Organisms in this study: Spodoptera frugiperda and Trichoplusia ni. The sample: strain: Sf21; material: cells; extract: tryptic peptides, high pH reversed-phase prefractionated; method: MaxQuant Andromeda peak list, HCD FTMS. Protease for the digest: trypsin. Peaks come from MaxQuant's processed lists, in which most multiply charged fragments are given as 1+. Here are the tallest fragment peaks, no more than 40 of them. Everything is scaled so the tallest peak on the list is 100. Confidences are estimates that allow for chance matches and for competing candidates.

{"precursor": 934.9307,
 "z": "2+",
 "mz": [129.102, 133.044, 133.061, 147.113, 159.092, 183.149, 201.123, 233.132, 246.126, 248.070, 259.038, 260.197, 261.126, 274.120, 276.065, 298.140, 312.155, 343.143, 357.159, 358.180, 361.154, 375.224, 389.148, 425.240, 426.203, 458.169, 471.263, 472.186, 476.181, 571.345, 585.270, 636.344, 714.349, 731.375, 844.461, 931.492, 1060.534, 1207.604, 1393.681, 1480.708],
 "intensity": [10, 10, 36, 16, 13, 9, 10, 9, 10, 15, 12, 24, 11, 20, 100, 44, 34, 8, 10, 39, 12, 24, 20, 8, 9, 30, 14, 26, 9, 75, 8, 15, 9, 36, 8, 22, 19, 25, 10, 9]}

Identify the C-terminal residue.
K, lysine.

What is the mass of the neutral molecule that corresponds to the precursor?
1867.847 Da, from (m/z − 1.00728) × 2.

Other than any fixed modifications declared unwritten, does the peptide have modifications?
Yes, the peptide is modified: carbamidomethylation on C2 and carbamidomethylation on C10.

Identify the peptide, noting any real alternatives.
#1 DC[+57.0215]LSWFESIC[+57.0215]PVDLK | 99%

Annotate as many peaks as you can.
129.102 is y1-H2O | 133.044 is C(cam) immonium | 147.113 is y1 | 159.092 is W immonium | 201.123 is int. LS | 246.126 is int. C[+57.0215]L-CO | 248.070 is a2 | 260.197 is y2 | 274.120 is int. C[+57.0215]L | 276.065 is b2 | 312.155 is int. PVD | 357.159 is int. C[+57.0215]PV | 361.154 is a3 | 375.224 is y3 | 389.148 is b3 | 425.240 is int. PVDL | 458.169 is b4-H2O | 472.186 is int. C[+57.0215]PVD | 476.181 is b4 | 571.345 is y5 | 714.349 is y6-NH3 | 731.375 is y6 | 844.461 is y7 | 931.492 is y8 | 1060.534 is y9 | 1207.604 is y10 | 1393.681 is y11 | 1480.708 is y12

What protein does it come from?
Aminomethyltransferase (SFRICE_007484, A0A2H1WFZ6, Spodoptera frugiperda), residues 98 to 112 (shared; other genes: 1).

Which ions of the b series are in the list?
b2, b3 and b4.